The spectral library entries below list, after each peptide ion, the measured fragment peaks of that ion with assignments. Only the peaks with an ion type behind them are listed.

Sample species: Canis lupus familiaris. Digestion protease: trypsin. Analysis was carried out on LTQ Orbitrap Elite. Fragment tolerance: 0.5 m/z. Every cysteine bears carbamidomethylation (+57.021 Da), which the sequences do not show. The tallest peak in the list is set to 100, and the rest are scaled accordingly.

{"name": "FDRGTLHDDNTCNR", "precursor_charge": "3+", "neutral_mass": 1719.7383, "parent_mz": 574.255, "mass": [391.2,414.3,419.3,449.2,471.8,507.4,516.3,529.4,550.2,586.6,627.8,637.0,646.3,664.4,665.3,690.4,691.4,762.3,779.4,780.4,787.4,894.4,895.4,1031.5], "I": [14,56,10,23,87,12,35,58,37,9,15,18,16,71,12,100,19,16,61,18,11,76,33,10], "ann": ["a3","b7 2+","b3","y3","b8 2+","y8-H2O 2+","y8 2+ or b13 3+","b9 2+","y4","b10 2+","b11-H2O 2+","b11 2+","y5-H2O","y5","y5 iso1","b6","b6 iso1","y6-NH3","y6","y6 iso1","y13 2+","y7","y7 iso1","y8"]}
ID confidence: 0.99

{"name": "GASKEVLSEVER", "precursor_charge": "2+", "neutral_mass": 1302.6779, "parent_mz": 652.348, "mass": [216.1,326.2,403.3,455.2,473.2,532.2,536.0,572.3,573.2,588.3,619.4,620.5,685.4,686.4,732.4,733.4,831.5,832.6,883.6,901.5,942.5,960.5,961.5], "I": [14,15,17,12,22,13,7,40,10,54,74,25,30,8,100,29,89,26,6,7,9,77,35], "ann": ["b3","b4-H2O","y3","b5-H2O","b5","y4","y9-H2O 2+","b6","b6 iso1","y10 2+","y5","y5 iso1","b7","b7 iso1","y6","y6 iso1","y7","y7 iso1","b9-H2O","b9","y8-H2O","y8","y8 iso1"]}
ID confidence: 0.99

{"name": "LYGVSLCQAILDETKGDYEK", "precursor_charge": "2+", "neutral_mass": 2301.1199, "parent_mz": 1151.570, "mass": [405.2,439.2,611.4,840.4,935.3,969.4,985.1,992.6,1013.6,1084.5,1085.5,1095.4,1105.5,1197.6,1198.6,1218.8,1310.7,1311.6,1381.7,1382.7,1509.9,1510.7,1563.8,1652.9,1669.8,1670.8,1691.8,1863.9,1864.9,1869.9], "I": [14,27,29,32,18,38,29,16,100,67,28,64,19,86,44,21,67,42,43,30,28,26,20,28,83,62,32,55,32,28], "ann": ["a4","y3","y5","y7","y16 2+","y8","y17 2+","b9","y18 2+","y9","y9 iso1","y19 2+","b10","y10","y10 iso1","b11","y11","y11 iso1","y12","y12 iso1","y13","y13 iso1","b14","y14-NH3","y14","y14 iso1","b15","b17","b17 iso1","y16"]}
ID confidence: 0.99

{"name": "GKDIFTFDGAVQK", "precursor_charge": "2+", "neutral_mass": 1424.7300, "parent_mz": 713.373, "mass": [414.3,502.3,561.4,617.3,644.4,662.4,685.3,704.5,764.4,865.5,866.5,924.4,925.5,964.5,1012.5,1013.5,1125.7,1240.6,1241.6,1279.6], "I": [15,42,32,16,25,17,37,99,46,100,33,38,21,11,82,58,23,37,28,22], "ann": ["b4","y5","b5","y6","b6-H2O","b6","y12 2+","precursor-H2O 2+","y7","y8","y8 iso1","b8","b8 iso1","b9-NH3","y9","y9 iso1","y10","y11","y11 iso1","b12"]}
ID confidence: 0.99